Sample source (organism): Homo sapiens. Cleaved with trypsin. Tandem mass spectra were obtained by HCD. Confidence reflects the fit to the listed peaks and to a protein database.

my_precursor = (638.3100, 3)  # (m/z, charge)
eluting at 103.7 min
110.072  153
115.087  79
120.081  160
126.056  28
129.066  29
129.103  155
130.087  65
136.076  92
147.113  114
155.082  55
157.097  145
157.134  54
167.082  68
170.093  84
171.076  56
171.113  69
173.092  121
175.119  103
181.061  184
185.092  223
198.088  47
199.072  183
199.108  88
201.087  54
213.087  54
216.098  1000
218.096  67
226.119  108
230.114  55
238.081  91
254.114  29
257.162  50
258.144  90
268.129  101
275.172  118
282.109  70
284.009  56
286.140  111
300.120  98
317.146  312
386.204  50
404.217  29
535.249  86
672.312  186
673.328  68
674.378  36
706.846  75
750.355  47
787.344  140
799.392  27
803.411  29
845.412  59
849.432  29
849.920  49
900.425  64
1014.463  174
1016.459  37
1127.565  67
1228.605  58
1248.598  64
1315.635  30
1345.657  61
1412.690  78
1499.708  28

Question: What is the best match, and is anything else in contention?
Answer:
  SQTPSPSTLNIDHMEQK, near certain

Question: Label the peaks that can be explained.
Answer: 110.072 imm(H); 129.103 y1-H2O; 130.087 y1-NH3; 147.113 y1; 157.097 int. PS-CO; 167.082 int. PS-H2O; 171.113 int. TP-CO; 185.092 int. PS; 198.088 b2-H2O; 199.072 b2-NH3; 199.108 int. TP; 216.098 b2; 230.114 int. QT; 257.162 y2-H2O; 258.144 y2-NH3; 268.129 y4 2+; 275.172 y2; 286.140 int. TPS; 300.120 b3-NH3; 317.146 b3; 386.204 y3-H2O; 404.217 y3; 535.249 y4; 672.312 y5; 706.846 y12 2+; 750.355 y13 2+; 787.344 y6; 900.425 y7; 1014.463 y8; 1127.565 y9; 1228.605 y10; 1315.635 y11; 1412.690 y12; 1499.708 y13

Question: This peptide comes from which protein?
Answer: Ral GTPase-activating protein subunit alpha-1 (RALGAPA1, Q6GYQ0), residues 1000 to 1016.

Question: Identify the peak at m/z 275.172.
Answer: The peak at m/z 275.172 comes from y2, that is, the last 2 residues (QK), charge 1+.

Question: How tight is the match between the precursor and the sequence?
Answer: The calculated m/z comes out at 638.3072, for an error of +4.5 ppm.